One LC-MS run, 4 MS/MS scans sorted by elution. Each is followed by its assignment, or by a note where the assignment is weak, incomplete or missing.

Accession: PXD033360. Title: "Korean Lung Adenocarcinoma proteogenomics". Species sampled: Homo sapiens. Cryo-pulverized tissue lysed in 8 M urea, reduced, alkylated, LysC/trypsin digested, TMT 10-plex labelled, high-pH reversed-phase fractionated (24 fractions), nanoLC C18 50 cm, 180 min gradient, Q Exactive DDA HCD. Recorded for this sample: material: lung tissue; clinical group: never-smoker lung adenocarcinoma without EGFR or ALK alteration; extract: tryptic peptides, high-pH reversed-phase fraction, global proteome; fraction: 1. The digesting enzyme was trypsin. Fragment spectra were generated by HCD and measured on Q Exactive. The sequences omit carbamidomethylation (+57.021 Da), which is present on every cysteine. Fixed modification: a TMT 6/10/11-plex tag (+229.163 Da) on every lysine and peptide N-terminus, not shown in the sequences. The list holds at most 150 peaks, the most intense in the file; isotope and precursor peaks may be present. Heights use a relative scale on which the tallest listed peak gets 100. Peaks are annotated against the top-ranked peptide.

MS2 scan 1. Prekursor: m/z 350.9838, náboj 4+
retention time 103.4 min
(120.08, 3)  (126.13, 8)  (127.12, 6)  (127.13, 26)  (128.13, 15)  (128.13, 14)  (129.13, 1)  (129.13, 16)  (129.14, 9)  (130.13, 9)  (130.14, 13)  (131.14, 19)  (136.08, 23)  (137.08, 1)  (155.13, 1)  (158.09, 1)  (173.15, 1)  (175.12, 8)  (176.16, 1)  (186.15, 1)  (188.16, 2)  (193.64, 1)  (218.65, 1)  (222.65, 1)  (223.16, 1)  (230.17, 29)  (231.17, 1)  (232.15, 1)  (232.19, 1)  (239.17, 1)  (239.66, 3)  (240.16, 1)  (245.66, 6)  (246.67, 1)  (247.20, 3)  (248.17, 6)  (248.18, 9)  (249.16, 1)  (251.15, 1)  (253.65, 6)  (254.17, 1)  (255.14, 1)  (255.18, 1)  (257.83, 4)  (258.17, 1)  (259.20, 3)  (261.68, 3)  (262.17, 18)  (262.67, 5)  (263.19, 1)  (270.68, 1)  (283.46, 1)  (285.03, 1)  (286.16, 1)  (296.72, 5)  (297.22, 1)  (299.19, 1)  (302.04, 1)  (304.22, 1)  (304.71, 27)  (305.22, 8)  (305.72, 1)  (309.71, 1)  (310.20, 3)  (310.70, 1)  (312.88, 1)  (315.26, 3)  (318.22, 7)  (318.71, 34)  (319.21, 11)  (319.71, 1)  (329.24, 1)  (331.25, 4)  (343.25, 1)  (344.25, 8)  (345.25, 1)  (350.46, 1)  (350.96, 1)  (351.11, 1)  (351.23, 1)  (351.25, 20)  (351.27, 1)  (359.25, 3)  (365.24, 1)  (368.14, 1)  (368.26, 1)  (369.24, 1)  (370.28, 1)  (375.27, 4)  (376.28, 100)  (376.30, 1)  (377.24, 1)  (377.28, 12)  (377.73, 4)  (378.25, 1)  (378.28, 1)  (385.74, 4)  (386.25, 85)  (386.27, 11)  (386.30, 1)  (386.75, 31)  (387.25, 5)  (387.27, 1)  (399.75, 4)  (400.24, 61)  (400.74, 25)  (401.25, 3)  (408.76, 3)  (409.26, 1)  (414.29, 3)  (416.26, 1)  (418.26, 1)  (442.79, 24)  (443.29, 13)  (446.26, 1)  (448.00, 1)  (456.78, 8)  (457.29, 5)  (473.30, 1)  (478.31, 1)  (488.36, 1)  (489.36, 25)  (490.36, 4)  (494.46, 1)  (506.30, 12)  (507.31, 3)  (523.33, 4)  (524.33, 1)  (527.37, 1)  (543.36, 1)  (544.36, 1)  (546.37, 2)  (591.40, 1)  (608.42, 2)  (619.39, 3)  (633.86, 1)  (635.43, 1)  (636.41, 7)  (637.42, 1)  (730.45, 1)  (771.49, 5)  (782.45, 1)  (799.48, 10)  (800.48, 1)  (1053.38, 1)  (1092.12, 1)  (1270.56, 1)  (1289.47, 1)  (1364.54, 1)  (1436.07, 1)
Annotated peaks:
- y1 +K, 376.28
- y2 +L, 489.36
- b1 +R, 386.27
- b1^2+, 193.64
- b2 +H, 523.33
- b2^2+, 262.17
- b3 +L, 636.41
- b3^2+, 318.71
- b4 +Y, 799.48
- b4^2+, 400.24
- b5^2+ +I, 456.78
- y1-NH3, 359.25
- b2-NH3, 506.30
- b2-NH3^2+, 253.65
- b3-NH3, 619.39
- b3-H2O^2+, 309.71
- b3-NH3^2+, 310.20
- b4-NH3, 782.45
- a3, 608.42
- a4, 771.49
- int. HL-CO, 223.16
- int. HL, 251.15
- imm Y, 136.08
- cleaved tag, 230.17
- reporter ion, 126.13
- reporter ion, 127.12
- reporter ion, 127.13
- reporter ion, 128.13
- reporter ion, 128.13
- reporter ion, 129.13
- reporter ion, 129.13
- reporter ion, 129.14
- reporter ion, 130.13
- reporter ion, 130.14
- reporter ion, 131.14
- imm Y isotope, 137.08
- cleaved tag isotope, 231.17
- b2^2+ isotope, 262.67
- b3-NH3^2+ isotope, 310.70
- b3^2+ isotope, 319.21
- b3^2+ 2nd isotope, 319.71
- y1 isotope, 377.28
- y1 2nd isotope, 378.28
- b4^2+ isotope, 400.74
- b4^2+ 2nd isotope, 401.25
- b5^2+ isotope, 457.29
- y2 isotope, 490.36
- b2-NH3 isotope, 507.31
- b2 isotope, 524.33
- b3 isotope, 637.42
- b4 isotope, 800.48
ID: RHLYILK
Confidence: weak
Close rivals: RHLYLIK, weak
The sequence fits with Ile and with Leu.

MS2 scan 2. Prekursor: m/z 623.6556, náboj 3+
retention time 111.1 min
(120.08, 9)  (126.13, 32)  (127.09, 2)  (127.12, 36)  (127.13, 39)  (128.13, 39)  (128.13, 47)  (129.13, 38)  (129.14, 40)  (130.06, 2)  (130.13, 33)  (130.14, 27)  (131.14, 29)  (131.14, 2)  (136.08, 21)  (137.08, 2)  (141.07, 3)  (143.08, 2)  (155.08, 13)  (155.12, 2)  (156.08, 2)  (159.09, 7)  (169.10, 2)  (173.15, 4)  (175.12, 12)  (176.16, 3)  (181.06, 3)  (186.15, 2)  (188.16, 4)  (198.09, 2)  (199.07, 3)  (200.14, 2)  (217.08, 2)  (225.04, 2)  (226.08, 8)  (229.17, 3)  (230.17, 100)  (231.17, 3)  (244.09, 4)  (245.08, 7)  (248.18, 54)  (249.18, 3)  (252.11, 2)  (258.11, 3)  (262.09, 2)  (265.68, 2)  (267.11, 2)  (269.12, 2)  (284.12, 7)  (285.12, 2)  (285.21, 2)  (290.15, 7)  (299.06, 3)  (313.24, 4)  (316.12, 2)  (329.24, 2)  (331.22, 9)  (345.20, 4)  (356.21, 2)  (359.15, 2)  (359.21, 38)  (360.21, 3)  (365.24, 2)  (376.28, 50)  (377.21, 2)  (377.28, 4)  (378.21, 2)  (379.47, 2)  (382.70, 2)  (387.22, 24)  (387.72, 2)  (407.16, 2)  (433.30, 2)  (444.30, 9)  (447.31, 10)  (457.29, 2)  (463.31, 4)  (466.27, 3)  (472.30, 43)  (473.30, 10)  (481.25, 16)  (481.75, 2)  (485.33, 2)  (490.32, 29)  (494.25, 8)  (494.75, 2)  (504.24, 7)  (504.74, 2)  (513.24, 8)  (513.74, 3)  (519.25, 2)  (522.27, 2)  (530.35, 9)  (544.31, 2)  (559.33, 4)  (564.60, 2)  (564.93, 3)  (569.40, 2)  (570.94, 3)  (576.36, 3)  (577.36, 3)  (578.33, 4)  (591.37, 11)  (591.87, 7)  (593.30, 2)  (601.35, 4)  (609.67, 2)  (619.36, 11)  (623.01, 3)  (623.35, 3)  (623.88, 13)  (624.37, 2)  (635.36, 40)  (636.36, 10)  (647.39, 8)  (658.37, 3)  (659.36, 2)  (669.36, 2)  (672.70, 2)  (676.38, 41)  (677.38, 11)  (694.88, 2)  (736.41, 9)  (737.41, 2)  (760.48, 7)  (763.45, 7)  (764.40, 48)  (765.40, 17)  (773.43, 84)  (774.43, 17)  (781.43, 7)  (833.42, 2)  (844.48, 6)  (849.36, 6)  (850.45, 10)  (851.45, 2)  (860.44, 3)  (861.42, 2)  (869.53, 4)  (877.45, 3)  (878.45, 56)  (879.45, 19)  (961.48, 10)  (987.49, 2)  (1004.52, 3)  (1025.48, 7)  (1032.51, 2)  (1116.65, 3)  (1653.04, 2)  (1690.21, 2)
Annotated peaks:
- y1 +K, 376.28
- y2 +N, 490.32
- y3 +E, 619.36
- y4 +G, 676.38
- y5 +P, 773.43
- y5^2+, 387.22
- y6 +A, 844.48
- b1 +E, 359.21
- b2 +I, 472.30
- b3 +Y, 635.36
- b4 +E, 764.40
- b5 +N, 878.45
- b6 +M(ox), 1025.48
- y3-H2O, 601.35
- y4-H2O, 658.37
- y4-NH3, 659.36
- b5-H2O, 860.44
- b5-NH3, 861.42
- b6-CH4SO, 961.48
- b7-CH4SO, 1032.51
- a1, 331.22
- a2, 444.30
- a4, 736.41
- a5, 850.45
- int. PG-CO, 127.09
- int. PG, 155.08
- int. AP, 169.10
- int. EN-H2O, 226.08
- int. EN, 244.09
- int. NM(ox), 262.09
- int. PGE, 284.12
- int. YEN, 407.16
- imm Y, 136.08
- cleaved tag, 230.17
- reporter ion, 126.13
- reporter ion, 127.12
- reporter ion, 127.13
- reporter ion, 128.13
- reporter ion, 128.13
- reporter ion, 129.13
- reporter ion, 129.14
- reporter ion, 130.13
- reporter ion, 130.14
- reporter ion, 131.14
- reporter ion, 131.14
- imm Y isotope, 137.08
- cleaved tag isotope, 231.17
- b1 isotope, 360.21
- y1 isotope, 377.28
- y5^2+ isotope, 387.72
- b2 isotope, 473.30
- b3 isotope, 636.36
- y4 isotope, 677.38
- a4 isotope, 737.41
- b4 isotope, 765.40
- y5 isotope, 774.43
- b5 isotope, 879.45
ID: EIYENM(ox)APGENK
Confidence: very strong

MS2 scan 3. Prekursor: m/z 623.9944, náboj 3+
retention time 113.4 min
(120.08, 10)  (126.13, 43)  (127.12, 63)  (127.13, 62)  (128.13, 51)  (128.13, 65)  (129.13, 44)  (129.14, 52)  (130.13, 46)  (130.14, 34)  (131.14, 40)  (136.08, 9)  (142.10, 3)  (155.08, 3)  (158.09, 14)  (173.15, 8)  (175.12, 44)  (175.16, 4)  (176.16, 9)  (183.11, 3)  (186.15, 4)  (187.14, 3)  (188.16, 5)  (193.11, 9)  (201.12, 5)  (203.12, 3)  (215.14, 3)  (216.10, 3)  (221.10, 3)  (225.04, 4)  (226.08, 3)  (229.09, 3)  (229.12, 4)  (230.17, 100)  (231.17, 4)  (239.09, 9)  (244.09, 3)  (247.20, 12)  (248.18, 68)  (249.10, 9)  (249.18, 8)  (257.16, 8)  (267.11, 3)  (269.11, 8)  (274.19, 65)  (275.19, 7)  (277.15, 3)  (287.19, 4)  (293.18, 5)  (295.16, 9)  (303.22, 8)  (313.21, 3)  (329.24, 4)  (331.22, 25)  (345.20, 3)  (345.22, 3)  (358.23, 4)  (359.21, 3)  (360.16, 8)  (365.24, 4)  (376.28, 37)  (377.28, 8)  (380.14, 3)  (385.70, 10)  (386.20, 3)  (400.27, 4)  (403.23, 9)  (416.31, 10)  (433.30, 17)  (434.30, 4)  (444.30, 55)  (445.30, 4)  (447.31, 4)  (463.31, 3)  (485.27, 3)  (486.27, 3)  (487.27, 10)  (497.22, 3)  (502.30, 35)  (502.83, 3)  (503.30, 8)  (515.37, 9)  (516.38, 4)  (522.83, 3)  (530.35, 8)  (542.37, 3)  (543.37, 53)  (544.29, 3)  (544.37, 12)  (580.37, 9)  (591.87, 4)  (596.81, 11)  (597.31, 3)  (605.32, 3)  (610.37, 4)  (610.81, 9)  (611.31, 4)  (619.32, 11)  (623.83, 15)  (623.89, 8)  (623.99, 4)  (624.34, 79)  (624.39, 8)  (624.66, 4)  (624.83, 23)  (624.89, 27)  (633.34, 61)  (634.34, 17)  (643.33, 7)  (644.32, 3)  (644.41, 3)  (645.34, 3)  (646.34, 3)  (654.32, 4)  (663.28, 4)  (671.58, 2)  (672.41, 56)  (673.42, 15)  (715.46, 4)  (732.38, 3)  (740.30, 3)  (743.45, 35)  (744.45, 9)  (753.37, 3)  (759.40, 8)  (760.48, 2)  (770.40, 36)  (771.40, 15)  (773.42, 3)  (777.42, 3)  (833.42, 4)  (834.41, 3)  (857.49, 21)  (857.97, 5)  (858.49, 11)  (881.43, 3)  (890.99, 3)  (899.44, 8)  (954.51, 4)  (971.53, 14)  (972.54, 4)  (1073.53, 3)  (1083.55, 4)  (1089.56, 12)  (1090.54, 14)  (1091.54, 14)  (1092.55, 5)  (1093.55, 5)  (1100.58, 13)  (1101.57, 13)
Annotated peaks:
- y1 +R, 175.12
- y2 +V, 274.19
- y3 +E, 403.23
- y4 +V, 502.30
- y5 +M, 633.34
- y6 +H, 770.40
- y6^2+, 385.70
- y7 +E, 899.44
- b1 +T, 331.22
- b2 +L, 444.30
- b3 +V, 543.37
- b4 +E, 672.41
- b5 +A, 743.45
- b6 +N, 857.49
- b7 +N, 971.53
- b8 +E, 1100.58
- b9^2+ +H, 619.32
- y1-NH3, 158.09
- y2-NH3, 257.16
- y4-NH3, 485.27
- y6-NH3, 753.37
- y7-H2O, 881.43
- b7-NH3, 954.51
- b8-NH3, 1083.55
- b9-NH3^2+, 610.81
- a1, 303.22
- a2, 416.31
- a3, 515.37
- a4, 644.41
- a5, 715.46
- int. VE-CO, 201.12
- int. NE-CO, 216.10
- int. NE-H2O, 226.08
- int. NN, 229.09
- int. VE, 229.12
- int. NE, 244.09
- int. EH-H2O, 249.10
- int. EH, 267.11
- int. HM, 269.11
- int. MVE, 360.16
- int. EHMV, 497.22
- cleaved tag, 230.17
- reporter ion, 126.13
- reporter ion, 127.12
- reporter ion, 127.13
- reporter ion, 128.13
- reporter ion, 128.13
- reporter ion, 129.13
- reporter ion, 129.14
- reporter ion, 130.13
- reporter ion, 130.14
- reporter ion, 131.14
- cleaved tag isotope, 231.17
- y2 isotope, 275.19
- y6^2+ isotope, 386.20
- b2 isotope, 445.30
- y4 isotope, 503.30
- a3 isotope, 516.38
- b3 isotope, 544.37
- b9-NH3^2+ isotope, 611.31
- y5 isotope, 634.34
- b4 isotope, 673.42
- b5 isotope, 744.45
- y6 isotope, 771.40
- b6 isotope, 858.49
- b7 isotope, 972.54
- b8 isotope, 1101.57
ID: TLVEANNEHMVEVR
Confidence: very strong

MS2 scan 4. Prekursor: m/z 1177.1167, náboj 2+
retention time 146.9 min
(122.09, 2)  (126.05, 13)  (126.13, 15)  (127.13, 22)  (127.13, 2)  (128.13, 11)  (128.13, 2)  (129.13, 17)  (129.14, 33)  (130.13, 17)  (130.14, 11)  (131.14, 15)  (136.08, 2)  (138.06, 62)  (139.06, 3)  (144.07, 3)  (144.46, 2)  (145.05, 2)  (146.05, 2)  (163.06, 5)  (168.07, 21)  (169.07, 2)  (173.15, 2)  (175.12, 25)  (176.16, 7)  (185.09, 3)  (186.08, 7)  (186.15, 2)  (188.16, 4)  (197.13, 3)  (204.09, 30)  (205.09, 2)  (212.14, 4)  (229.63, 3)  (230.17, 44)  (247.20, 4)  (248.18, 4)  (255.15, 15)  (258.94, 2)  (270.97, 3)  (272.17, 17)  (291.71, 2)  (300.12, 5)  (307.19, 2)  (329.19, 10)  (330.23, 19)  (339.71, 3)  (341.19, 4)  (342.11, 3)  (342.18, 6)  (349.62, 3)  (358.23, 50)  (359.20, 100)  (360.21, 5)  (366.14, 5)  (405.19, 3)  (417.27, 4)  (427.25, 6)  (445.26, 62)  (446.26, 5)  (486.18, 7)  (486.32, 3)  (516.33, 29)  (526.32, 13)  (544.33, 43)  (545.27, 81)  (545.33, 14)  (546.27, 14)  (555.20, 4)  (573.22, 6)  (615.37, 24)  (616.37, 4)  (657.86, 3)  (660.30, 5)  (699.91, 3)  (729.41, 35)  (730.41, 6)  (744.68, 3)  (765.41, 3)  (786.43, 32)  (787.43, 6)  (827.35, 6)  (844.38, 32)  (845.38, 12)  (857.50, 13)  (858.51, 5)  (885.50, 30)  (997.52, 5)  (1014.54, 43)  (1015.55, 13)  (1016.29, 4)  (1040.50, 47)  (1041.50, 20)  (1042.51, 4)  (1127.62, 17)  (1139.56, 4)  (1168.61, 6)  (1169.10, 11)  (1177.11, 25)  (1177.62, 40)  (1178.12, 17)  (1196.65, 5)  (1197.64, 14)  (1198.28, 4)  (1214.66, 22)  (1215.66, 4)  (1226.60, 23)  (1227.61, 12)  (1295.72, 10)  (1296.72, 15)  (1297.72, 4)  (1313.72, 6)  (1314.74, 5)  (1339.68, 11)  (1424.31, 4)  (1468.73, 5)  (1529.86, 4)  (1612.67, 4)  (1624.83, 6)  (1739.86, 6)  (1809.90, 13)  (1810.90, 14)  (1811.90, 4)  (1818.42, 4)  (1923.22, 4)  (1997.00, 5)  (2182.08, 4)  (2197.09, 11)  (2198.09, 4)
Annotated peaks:
- y1 +R, 175.12
- y2 +P, 272.17
- y3 +S, 359.20
- y5 +AD, 545.27
- y6 +D, 660.30
- y8 +PS, 844.38
- y10 +PV, 1040.50
- y12 +SV, 1226.60
- y13 +I, 1339.68
- y14 +E, 1468.73
- y16 +GV, 1624.83
- y18 +AN, 1809.90
- b1 +Q, 358.23
- b2 +S, 445.26
- b3 +V, 544.33
- b4 +A, 615.37
- b5 +N, 729.41
- b6 +G, 786.43
- b7 +V, 885.50
- b8 +E, 1014.54
- b9 +I, 1127.62
- b10 +S, 1214.66
- b11 +V, 1313.72
- y2-NH3, 255.15
- y3-H2O, 341.19
- y3-NH3, 342.18
- y8-NH3, 827.35
- b2-H2O, 427.25
- b3-H2O, 526.32
- b8-NH3, 997.52
- b10-H2O, 1196.65
- b10-NH3, 1197.64
- b11-H2O, 1295.72
- a1, 330.23
- a2, 417.27
- a3, 516.33
- a7, 857.50
- precursor-NH3^2+, 1168.61
- precursor^2+, 1177.11
- int. PS, 185.09
- int. VP, 197.13
- int. PSD, 300.12
- int. PSDAD, 486.18
- int. PSDADS, 573.22
- cleaved tag, 230.17
- reporter ion, 126.13
- reporter ion, 127.13
- reporter ion, 127.13
- reporter ion, 128.13
- reporter ion, 128.13
- reporter ion, 129.13
- reporter ion, 129.14
- reporter ion, 130.13
- reporter ion, 130.14
- reporter ion, 131.14
- y3 isotope, 360.21
- b2 isotope, 446.26
- b3 isotope, 545.33
- y5 isotope, 546.27
- b4 isotope, 616.37
- b5 isotope, 730.41
- b6 isotope, 787.43
- y8 isotope, 845.38
- a7 isotope, 858.51
- b8 isotope, 1015.55
- y10 isotope, 1041.50
- y10 2nd isotope, 1042.51
- precursor-NH3^2+ isotope, 1169.10
- precursor^2+ isotope, 1177.62
- precursor^2+ 2nd isotope, 1178.12
- b10 isotope, 1215.66
- y12 isotope, 1227.61
- b11-H2O isotope, 1296.72
- b11-H2O 2nd isotope, 1297.72
- b11 isotope, 1314.74
- y18 isotope, 1810.90
- y18 2nd isotope, 1811.90
ID: QSVANGVEISVPVPSDADSPR
Confidence: very strong